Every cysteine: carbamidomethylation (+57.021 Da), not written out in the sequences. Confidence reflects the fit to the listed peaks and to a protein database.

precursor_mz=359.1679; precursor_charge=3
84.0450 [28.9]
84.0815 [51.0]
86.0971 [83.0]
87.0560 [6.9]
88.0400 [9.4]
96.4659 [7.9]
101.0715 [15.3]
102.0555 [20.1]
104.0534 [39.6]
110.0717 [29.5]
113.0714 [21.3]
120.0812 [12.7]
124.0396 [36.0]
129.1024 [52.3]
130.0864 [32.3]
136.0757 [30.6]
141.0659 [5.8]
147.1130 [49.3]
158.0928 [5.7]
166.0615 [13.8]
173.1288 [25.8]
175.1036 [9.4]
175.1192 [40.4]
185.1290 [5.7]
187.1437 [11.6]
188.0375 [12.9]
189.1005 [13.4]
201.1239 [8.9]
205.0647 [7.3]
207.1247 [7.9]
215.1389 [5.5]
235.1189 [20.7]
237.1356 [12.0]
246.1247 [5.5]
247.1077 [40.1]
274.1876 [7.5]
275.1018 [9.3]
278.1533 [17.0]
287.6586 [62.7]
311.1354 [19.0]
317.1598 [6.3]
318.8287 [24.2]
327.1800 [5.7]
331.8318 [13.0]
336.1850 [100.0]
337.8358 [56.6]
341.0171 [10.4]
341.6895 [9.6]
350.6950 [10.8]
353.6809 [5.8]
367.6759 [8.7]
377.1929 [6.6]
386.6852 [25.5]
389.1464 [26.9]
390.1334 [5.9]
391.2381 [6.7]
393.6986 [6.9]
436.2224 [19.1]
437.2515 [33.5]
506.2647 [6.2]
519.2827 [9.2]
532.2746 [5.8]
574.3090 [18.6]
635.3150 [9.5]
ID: GM[Oxidation]VHEDLMK, secure
Modifications: oxidation on M2 | Elemental formula: C44H74N12O15S2 | Precursor mass error: -1.8 ppm | Explained intensity: 41% | Cleavages seen: 6 of 8 | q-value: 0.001 | Protein: Uncharacterized protein (WBGene00104946, A0A8R1YFW3) | Position in protein: 3621-3629 | Measured neutral mass: 1074.482 Da | Residues whose order the peaks leave open: G1-M2, H4-E5
Peaks accounted for: [(84.05, "E-H2O immonium"), (84.08, "K-NH3 immonium"), (86.10, "L/I immonium"), (88.04, "D immonium"), (102.06, "E immonium"), (104.05, "M immonium"), (110.07, "H immonium"), (129.10, "y1-H2O"), (130.09, "y1-NH3"), (141.07, "b2-CH4SO"), (147.11, "y1"), (205.06, "b2"), (278.15, "y2"), (337.84, "precursor-CH4SO^3"), (377.19, "b4-CH4SO"), (386.69, "y6^2"), (391.24, "y3"), (436.22, "y7^2"), (506.26, "y4")]

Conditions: Species in the dataset: Caenorhabditis briggsae and Pristionchus pacificus. Conditions of this sample: material: whole animals (gravid adults); genotype: wild type; treatment: IgG control (rabbit IgG); time: adult; extract: immunoprecipitation. Digestion of the proteins employed trypsin. Spectra from Q Exactive Plus, fragmentation method HCD.